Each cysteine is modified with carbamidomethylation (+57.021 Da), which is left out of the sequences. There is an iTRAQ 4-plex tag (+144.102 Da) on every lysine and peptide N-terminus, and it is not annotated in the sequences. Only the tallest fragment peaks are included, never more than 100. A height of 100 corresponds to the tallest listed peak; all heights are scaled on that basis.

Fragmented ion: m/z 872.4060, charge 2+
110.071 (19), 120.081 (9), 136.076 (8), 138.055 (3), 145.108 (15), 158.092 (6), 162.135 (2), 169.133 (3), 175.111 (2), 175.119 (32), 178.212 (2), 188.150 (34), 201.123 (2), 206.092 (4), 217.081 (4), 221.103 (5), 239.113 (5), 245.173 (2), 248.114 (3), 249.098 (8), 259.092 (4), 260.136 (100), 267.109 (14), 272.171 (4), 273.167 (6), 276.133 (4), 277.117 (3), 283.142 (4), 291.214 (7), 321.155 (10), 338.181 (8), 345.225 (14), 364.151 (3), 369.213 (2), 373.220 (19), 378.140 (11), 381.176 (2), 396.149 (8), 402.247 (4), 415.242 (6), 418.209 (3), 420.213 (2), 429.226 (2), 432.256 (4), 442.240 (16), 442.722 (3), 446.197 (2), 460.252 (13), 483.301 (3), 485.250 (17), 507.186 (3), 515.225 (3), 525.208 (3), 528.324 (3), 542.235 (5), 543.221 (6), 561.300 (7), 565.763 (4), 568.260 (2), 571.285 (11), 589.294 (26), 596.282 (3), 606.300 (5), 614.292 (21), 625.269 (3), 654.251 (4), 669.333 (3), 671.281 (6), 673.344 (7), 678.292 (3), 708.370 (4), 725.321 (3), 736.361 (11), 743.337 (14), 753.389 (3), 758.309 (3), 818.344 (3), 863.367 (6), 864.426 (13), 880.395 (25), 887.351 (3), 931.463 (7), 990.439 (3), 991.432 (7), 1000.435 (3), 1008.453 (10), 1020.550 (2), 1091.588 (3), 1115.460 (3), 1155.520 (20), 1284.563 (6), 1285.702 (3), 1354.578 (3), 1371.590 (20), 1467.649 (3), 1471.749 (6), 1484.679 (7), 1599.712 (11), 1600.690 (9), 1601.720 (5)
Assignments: y1 = 175.119; y2 = 338.181; y3 = 485.250; y4 = 614.292; y5 = 743.337; y6 = 880.395; y7 = 1008.453; y8 = 1155.520; y9 = 1284.563; y10 = 1371.590; y11 = 1484.679; b1 = 260.136; b2 = 373.220; b3 = 460.252; b4 = 589.294; b5 = 736.361; b6 = 864.426; b8++ = 565.763; y1-NH3 = 158.092; y2-NH3 = 321.155; y4-H2O = 596.282; y5-H2O = 725.321; y6-NH3 = 863.367; y7-H2O = 990.439; y7-NH3 = 991.432; y10-NH3 = 1354.578; y11-NH3 = 1467.649; b3-H2O = 442.240; b4-H2O = 571.285; a2 = 345.225; a3 = 432.256; a4 = 561.300; a5 = 708.370; internal-IS = 201.123; internal-SE = 217.081; internal-HE-CO = 239.113; internal-HE-H2O = 249.098; internal-EE = 259.092; internal-HE = 267.109; internal-FQ = 276.133; internal-EF = 277.117; internal-SEF = 364.151; internal-HEE-H2O = 378.140; internal-HEE = 396.149; internal-EFQH = 542.235; internal-HEEF = 543.221; Imm-H = 110.071; Imm-F = 120.081; Imm-Y = 136.076; tag ion = 145.108
Peptide candidates:
- DISEFQHEEFYR | 0.99
Mass error: -2.7 ppm | Explained intensity: 73% | Bond coverage: 11 of 11 | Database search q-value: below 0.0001 | Taxon: Mus musculus

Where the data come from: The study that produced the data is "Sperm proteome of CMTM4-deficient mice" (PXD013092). Biological source: Mus musculus. Recorded for this sample: material: sperm; itraq mix: Cmtm4 knockout and wild type. Protein cleavage by trypsin. Spectra from Q Exactive.